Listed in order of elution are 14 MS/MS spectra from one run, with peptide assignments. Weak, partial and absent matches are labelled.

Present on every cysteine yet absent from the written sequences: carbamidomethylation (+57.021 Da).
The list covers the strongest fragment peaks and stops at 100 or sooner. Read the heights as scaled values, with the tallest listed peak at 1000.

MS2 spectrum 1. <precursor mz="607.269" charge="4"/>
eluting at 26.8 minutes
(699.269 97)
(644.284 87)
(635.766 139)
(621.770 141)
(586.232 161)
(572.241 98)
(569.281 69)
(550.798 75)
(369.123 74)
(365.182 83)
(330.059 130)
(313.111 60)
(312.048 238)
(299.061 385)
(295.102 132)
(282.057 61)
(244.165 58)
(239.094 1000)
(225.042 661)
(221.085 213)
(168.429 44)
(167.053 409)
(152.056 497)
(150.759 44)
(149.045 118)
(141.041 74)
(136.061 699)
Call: QESCSPHHPQVLAQQGSGSS[Phospho]PK [0.45]; QESCSPHHPQVLAQQGS[Phospho]GSSPK [0.05]; QESCSPHHPQVLAQQGSGS[Phospho]SPK [0.05]; something else [0.45]
Peak identities (first sequence):
y2: 244.165
y7: 699.269
b11 2+: 644.284
y6-NH3 2+: 313.111
y8-H3PO4 2+: 365.182
b10-NH3 2+: 586.232
b11-NH3 2+: 635.766

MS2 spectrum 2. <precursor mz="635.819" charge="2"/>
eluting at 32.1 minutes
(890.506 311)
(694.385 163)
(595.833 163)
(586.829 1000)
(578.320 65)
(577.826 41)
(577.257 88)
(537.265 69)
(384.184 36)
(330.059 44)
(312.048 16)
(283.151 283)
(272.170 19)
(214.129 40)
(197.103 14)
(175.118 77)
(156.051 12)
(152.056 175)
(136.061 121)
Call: RGS[Phospho]PVPPVPER [0.90]
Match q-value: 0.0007; Order not shown by the fragments: R1-G2, P4-V5, P6-E10
Peak identities:
y1: 175.118
y6: 694.385
y8: 890.506
b2: 214.129
y3-NH3: 384.184
b2-NH3: 197.103
b3-H3PO4: 283.151
prec-H3PO4 2+: 586.829

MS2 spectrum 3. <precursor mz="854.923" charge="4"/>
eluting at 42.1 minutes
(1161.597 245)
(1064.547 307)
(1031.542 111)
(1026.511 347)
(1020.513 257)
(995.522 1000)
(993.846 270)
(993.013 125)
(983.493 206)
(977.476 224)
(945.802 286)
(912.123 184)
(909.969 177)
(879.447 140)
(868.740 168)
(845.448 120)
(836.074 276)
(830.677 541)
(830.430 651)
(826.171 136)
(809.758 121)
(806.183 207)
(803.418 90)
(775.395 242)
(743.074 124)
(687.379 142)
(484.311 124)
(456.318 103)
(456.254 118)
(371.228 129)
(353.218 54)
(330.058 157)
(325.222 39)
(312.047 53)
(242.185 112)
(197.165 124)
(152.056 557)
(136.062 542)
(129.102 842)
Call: KIEITVEPSQRPGTAINRS[Phospho]PS[Phospho]PISNQPSPR [0.40]; KIEITVEPS[Phospho]QRPGTAINRSPS[Phospho]PISNQPSPR [0.20]; KIEIT[Phospho]VEPSQRPGTAINRSPS[Phospho]PISNQPSPR [0.15]; KIEITVEPSQRPGT[Phospho]AINRSPS[Phospho]PISNQPSPR [0.05]; something else [0.20]
Peak identities (first sequence):
y4: 456.254
y9: 995.522
y23 3+: 868.740
b2: 242.185
b3: 371.228
b4: 484.311
y10-H3PO4: 1064.547
y11-H3PO4: 1161.597
b3-H2O: 353.218
a4: 456.318
prec-H3PO4 4+: 830.430
prec-H3PO4 4+ isotope: 830.677

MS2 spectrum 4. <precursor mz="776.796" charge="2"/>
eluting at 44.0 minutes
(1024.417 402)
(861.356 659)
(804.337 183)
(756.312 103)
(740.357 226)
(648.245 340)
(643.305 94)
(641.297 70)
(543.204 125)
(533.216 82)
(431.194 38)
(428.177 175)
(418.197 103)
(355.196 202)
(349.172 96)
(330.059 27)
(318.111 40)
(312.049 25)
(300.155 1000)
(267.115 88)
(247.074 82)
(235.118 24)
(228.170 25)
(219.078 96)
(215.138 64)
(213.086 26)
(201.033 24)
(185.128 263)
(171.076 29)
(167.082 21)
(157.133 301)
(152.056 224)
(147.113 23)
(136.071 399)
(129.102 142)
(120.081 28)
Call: LADMYGGVDS[Phospho]DKDS [0.90]; LADMYGGVDSDKDS[Phospho] [0.05]
Order not shown by the fragments: L1-A2, Y5-D11, K12-S14
Peak identities (first sequence):
y3: 349.172
b2: 185.128
b3: 300.155
b4: 431.194
y5-H3PO4: 533.216
y6-H3PO4: 648.245
y8-H3PO4: 804.337
y9-H3PO4: 861.356
y10-H3PO4: 1024.417
a2: 157.133
int. DM-CO: 219.078
int. DM: 247.074
int. ADM: 318.111

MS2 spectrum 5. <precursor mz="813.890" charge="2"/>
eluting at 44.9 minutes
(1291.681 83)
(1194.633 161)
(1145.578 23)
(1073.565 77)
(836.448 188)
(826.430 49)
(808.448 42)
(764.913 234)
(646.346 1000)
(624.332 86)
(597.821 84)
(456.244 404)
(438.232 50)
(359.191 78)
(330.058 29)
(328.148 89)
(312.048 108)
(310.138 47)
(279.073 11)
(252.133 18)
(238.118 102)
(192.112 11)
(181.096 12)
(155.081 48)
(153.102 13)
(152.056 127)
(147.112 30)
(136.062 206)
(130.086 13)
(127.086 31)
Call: T[Phospho]PGPPGLTTTPAPPDK [0.99]
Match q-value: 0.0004; Order not shown by the fragments: T1-P2, P5-T8, P11-A12, P14-D15
Peak identities:
y1: 147.112
y3: 359.191
y4: 456.244
y6: 624.332
y8: 826.430
y12: 1194.633
y12 2+: 597.821
y13: 1291.681
y13 2+: 646.346
b2: 279.073
y1-NH3: 130.086
y4-H2O: 438.232
b2-H3PO4: 181.096
b3-H3PO4: 238.118
b12-H3PO4: 1073.565
int. PG-CO: 127.086
int. PG: 155.081
int. PGP: 252.133
int. PPD: 310.138

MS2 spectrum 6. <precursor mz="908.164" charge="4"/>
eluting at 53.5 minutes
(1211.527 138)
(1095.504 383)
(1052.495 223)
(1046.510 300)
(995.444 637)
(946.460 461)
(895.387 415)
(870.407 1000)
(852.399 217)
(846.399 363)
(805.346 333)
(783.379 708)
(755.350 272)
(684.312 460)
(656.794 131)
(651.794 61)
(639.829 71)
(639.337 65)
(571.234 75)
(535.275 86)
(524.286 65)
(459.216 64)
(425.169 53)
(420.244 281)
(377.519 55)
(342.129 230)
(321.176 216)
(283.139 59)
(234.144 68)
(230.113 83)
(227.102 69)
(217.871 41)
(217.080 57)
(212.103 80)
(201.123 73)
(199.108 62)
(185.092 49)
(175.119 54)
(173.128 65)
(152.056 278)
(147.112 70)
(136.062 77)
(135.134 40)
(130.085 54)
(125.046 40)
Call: DRWPEVSPEDTQSLSLSEES[Phospho]PSKETSLDVSSK [0.55]; DRWPEVSPEDTQSLSLSEESPSKETS[Phospho]LDVSSK [0.10]; DRWPEVSPEDTQSLSLSEESPS[Phospho]KETSLDVSSK [0.10]; DRWPEVSPEDTQSLSLSEESPSKET[Phospho]SLDVSSK [0.05]; something else [0.20]
Peak identities (first sequence):
y1: 147.112
y2: 234.144
y3: 321.176
y4: 420.244
y5: 535.275
y12 2+: 639.337
y16 2+: 895.387
y18 2+: 995.444
y20 2+: 1095.504
b5: 684.312
b6: 783.379
b7: 870.407
b10: 1211.527
b11 2+: 656.794
y1-NH3: 130.085
y16-H3PO4 2+: 846.399
y18-H3PO4 2+: 946.460
y20-H3PO4 2+: 1046.510
b7-H2O: 852.399
int. SL-CO: 173.128
int. SP: 185.092
int. PE-CO: 199.108
int. SL: 201.123
int. TQ-H2O: 212.103
int. DT: 217.080
int. PE: 227.102
int. TQ: 230.113
int. PED: 342.129
int. PEDTQ: 571.234

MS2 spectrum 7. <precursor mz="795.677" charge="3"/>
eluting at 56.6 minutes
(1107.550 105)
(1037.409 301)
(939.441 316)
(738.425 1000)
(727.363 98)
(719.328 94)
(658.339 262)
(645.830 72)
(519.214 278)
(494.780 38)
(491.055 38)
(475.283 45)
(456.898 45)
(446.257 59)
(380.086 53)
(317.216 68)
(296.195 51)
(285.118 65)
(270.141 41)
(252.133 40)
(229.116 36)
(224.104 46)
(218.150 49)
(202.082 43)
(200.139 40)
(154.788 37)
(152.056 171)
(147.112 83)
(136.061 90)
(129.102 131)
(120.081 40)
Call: NSTLSDSGMIDNLPDS[Phospho]PDEVAK [0.90]
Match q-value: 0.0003; Order not shown by the fragments: N1-S2, T3-L13, P14-S16, P17-D18
Peak identities:
y1: 147.112
y2: 218.150
y3: 317.216
y4: 446.257
y6: 658.339
y9: 1037.409
y9 2+: 519.214
b2: 202.082
y1-H2O: 129.102
y2-H2O: 200.139
y7-H3PO4: 727.363
y9-H3PO4: 939.441
b3-H2O: 285.118
int. ID: 229.116
int. PDS[Phospho]: 380.086

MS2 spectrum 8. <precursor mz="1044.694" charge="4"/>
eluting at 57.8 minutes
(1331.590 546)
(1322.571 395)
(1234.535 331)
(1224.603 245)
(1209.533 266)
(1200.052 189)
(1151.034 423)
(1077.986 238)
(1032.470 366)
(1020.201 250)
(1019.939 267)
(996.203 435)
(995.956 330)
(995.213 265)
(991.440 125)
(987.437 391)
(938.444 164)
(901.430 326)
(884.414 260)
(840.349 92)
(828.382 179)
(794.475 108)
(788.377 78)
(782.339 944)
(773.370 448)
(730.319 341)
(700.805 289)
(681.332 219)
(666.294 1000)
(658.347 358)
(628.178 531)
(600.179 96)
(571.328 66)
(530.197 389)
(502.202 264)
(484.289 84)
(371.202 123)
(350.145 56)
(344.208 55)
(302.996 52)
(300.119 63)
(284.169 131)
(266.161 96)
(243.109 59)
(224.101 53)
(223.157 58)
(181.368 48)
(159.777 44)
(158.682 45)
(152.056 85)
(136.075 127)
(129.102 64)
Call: [Gln->pyro-Glu]-QS[Phospho]PDHPTVGAGVLHITENGPTEVDYS[Phospho]PSDMQDSSLSHK [0.90]
Order not shown by the fragments: Q1-H5, P6-L13, I15-G19, P20-E22, V23-S26, S28-D29, H37-K38
Peak identities:
y2: 284.169
y3: 371.202
y4: 484.289
y5: 571.328
y6: 658.347
y7: 773.370
y8: 901.430
y9: 1032.470
y11: 1234.535
y12: 1331.590
y12 2+: 666.294
b5: 628.178
b13: 1322.571
b14 2+: 730.319
b19 2+: 987.437
b22 2+: 1151.034
y1-H2O: 129.102
y2-H2O: 266.161
y8-NH3: 884.414
y13-H3PO4 2+: 700.805
y14-H3PO4 2+: 782.339
b5-H3PO4: 530.197
b13-H3PO4: 1224.603
b14-H3PO4 2+: 681.332
b16-H2O 2+: 828.382
b19-H3PO4 2+: 938.444
b21-NH3 2+: 1077.986
a5: 600.179
prec-H3PO4 4+: 1020.201
int. PSD: 300.119
int. PDH: 350.145
immonium Y: 136.075

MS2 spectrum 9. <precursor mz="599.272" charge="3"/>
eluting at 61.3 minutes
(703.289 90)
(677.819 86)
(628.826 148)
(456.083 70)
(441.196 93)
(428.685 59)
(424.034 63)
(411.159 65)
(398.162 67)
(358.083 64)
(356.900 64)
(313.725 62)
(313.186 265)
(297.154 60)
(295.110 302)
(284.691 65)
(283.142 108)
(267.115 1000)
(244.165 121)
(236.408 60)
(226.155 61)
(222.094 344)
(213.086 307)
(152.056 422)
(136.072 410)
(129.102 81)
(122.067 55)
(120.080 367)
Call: MYFPDVEFDIKS[Phospho]PK [0.90]
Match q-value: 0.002; Order not shown by the fragments: M1-Y2, P4-K11, P13-K14
Peak identities:
y2: 244.165
y3: 411.159
y11 2+: 677.819
b2: 295.110
y1-H2O: 129.102
y2-H2O: 226.155
y3-H3PO4: 313.186
y11-H3PO4 2+: 628.826
a2: 267.115
int. PD: 213.086
int. PDVE: 441.196
int. PDVEFD: 703.289
immonium F: 120.080

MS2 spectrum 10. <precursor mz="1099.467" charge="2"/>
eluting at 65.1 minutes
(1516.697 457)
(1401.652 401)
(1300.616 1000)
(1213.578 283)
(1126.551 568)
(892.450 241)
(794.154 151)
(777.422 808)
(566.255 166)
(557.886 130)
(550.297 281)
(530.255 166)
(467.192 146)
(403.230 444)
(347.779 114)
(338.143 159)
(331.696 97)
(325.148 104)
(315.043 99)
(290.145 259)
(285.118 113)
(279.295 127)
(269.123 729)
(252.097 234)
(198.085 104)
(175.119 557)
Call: VSS[Phospho]QAEDTSSSFDNLFIDR [0.55]; VS[Phospho]SQAEDTSSSFDNLFIDR [0.40]
Peak identities (first sequence):
y1: 175.119
y2: 290.145
y3: 403.230
y4: 550.297
y6: 777.422
y7: 892.450
y9: 1126.551
y10: 1213.578
y11: 1300.616
y12: 1401.652
y13: 1516.697

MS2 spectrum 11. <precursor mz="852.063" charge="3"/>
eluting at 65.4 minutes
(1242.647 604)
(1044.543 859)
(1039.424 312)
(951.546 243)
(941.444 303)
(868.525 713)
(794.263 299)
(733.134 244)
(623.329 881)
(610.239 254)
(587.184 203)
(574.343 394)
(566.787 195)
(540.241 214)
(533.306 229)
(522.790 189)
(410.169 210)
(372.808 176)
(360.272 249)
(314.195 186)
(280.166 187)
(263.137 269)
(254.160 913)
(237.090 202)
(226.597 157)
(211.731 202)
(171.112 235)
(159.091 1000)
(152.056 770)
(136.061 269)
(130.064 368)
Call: RPSTSSAS[Phospho]GQWSPTPEWVLSWK [0.15]; RPSTSS[Phospho]ASGQWSPTPEWVLSWK [0.15]; RPS[Phospho]TSSASGQWSPTPEWVLSWK [0.15]; RPSTS[Phospho]SASGQWSPTPEWVLSWK [0.10]; something else [0.45]
Peak identities (first sequence):
y4: 533.306
y8: 1044.543
y10: 1242.647
b2: 254.160
b10: 1039.424
b10-H3PO4: 941.444
immonium W: 159.091

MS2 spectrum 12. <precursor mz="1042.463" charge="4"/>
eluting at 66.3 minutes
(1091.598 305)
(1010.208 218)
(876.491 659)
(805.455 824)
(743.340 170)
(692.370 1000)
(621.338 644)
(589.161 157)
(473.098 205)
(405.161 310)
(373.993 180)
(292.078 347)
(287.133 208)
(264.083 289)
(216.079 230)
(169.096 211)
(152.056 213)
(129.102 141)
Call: KAPEPEEEIEEVEESEDEGEDPALDS[Phospho]LSQAIAFQQAK [0.30]; KAPEPEEEIEEVEES[Phospho]EDEGEDPALDSLSQAIAFQQAK [0.30]; something else [0.40]
Peak identities (first sequence):
y5: 621.338
y6: 692.370
y7: 805.455
y8: 876.491
y1-H2O: 129.102
int. AP: 169.096
int. SQA: 287.133

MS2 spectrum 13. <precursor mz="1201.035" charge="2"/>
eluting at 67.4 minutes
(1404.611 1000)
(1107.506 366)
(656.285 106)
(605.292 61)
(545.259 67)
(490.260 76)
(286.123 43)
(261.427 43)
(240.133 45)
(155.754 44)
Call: LQTTDNLLPMS[Phospho]PEEFDEVSR [0.60]; something else [0.40]
Peak identities:
y4: 490.260
y5: 605.292
y9: 1107.506
y12-H3PO4: 1404.611
b6-NH3: 656.285

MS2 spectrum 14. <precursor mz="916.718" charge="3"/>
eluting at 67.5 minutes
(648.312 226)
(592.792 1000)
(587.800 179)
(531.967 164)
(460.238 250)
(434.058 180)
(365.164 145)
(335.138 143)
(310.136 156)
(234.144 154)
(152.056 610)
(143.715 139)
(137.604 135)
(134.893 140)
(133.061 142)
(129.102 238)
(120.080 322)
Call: SGVDQMDLFGDMST[Phospho]PPDLNSPTESK [0.25]; SGVDQMDLFGDMS[Phospho]TPPDLNSPTESK [0.15]; S[Phospho]GVDQMDLFGDMSTPPDLNSPTESK [0.15]; something else [0.45]
Peak identities (first sequence):
y2: 234.144
y6: 648.312
y11 2+: 592.792
y1-H2O: 129.102
immonium F: 120.080

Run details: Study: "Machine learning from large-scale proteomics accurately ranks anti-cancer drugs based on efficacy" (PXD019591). Organism of origin: Homo sapiens. Digestion enzyme: trypsin. The data come from Q Exactive Plus.